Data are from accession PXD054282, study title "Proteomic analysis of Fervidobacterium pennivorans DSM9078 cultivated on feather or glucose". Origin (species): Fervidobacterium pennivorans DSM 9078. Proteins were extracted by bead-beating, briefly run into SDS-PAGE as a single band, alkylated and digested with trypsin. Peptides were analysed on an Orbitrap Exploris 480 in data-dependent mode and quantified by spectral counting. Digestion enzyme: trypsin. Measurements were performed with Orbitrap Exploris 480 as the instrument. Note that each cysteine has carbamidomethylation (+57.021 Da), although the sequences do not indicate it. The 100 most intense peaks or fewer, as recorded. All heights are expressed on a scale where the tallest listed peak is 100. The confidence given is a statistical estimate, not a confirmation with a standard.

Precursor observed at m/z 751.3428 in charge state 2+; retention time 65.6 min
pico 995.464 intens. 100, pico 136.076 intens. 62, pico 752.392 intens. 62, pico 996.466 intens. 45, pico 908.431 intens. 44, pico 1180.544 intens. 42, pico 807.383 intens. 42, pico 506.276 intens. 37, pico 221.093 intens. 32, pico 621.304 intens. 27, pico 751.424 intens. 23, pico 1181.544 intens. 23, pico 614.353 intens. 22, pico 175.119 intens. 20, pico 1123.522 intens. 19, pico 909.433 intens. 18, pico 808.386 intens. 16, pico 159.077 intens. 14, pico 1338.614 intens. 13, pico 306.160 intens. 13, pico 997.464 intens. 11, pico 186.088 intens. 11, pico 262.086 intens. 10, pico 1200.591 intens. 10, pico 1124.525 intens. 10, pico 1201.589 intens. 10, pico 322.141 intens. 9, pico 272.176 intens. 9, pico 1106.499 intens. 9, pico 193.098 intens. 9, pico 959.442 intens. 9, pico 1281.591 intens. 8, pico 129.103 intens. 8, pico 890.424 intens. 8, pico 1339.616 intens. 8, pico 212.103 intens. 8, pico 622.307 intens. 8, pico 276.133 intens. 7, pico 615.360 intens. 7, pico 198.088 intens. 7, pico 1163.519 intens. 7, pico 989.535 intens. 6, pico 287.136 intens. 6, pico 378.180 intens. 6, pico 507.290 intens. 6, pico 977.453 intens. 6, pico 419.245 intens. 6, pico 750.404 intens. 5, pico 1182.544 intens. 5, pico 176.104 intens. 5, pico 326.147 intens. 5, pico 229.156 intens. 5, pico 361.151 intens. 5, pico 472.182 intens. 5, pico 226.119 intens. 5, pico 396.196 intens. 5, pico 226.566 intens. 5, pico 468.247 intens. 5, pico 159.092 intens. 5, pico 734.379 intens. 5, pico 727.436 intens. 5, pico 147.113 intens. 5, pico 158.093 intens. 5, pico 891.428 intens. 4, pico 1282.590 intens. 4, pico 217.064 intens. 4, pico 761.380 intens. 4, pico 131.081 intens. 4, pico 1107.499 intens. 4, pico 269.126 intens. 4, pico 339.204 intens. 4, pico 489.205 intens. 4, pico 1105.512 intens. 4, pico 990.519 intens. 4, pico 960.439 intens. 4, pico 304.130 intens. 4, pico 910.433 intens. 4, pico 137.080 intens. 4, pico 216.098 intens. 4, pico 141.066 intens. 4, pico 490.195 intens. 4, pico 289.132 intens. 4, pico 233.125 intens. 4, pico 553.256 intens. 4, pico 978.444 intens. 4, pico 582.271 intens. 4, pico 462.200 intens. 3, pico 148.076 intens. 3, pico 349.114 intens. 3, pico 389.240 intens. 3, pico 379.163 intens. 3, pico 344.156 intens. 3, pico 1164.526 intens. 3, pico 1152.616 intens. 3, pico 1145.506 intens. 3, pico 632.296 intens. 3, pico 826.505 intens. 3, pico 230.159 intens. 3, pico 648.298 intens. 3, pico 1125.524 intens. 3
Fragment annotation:
995.464  y8
136.076  imm(Y)
996.466  y8 iso1
908.431  y7
1180.544  y10
807.383  y6
506.276  y4
221.093  b2
621.304  y5
1181.544  y10 iso1
175.119  y1
1123.522  y9
909.433  y7 iso1
808.386  y6 iso1
159.077  int(GT)
1338.614  y12
306.160  y2
997.464  y8 iso2
186.088  int(GQ)
1124.525  y9 iso1
322.141  b3
1106.499  y9-NH3
193.098  a2
1281.591  y11
890.424  y7-H2O
1339.616  y12 iso1
622.307  y5 iso1
198.088  int(QS-H2O)
1163.519  y10-NH3
287.136  int(TGQ)
977.453  y8-H2O
419.245  y3
1182.544  y10 iso2
361.151  b4-H2O
159.092  imm(W)
158.093  y1-NH3
891.428  y7-H2O iso1
1282.590  y11 iso1
131.081  int(GT-CO)
1107.499  y9-NH3 iso1
269.126  int(TGQ-H2O)
489.205  b5-H2O
1105.512  y9-H2O
304.130  b3-H2O
910.433  y7 iso2
137.080  imm(Y) iso1
216.098  int(QS)
141.066  int(GT-H2O)
490.195  b5-NH3
289.132  y2-NH3
553.256  y9-H2O++
978.444  y8-NH3
379.163  b4
344.156  int(GTGQ)
1164.526  y10-NH3 iso1
632.296  y11-H2O++
1125.524  y9 iso2
First choice: YGTGQSTWDSIMR
Assignment confidence: 99%
Theoretical neutral mass: 1500.6667 Da
Intensity explained: 71%
Cleavages seen: 12 of 12
From protein: Adenosylhomocysteinase (Ferpe_0375, H9UAH2)
Location: 181-193
Protein's organism: Fervidobacterium pennivorans
Precursor neutral mass: 1500.671 Da
Probably mixed in: M(ox)NSYYVIPQIEK (2+), giving y1 147.113, b2 262.086, y3 389.240, y5 614.353, y6 727.436, y7 826.505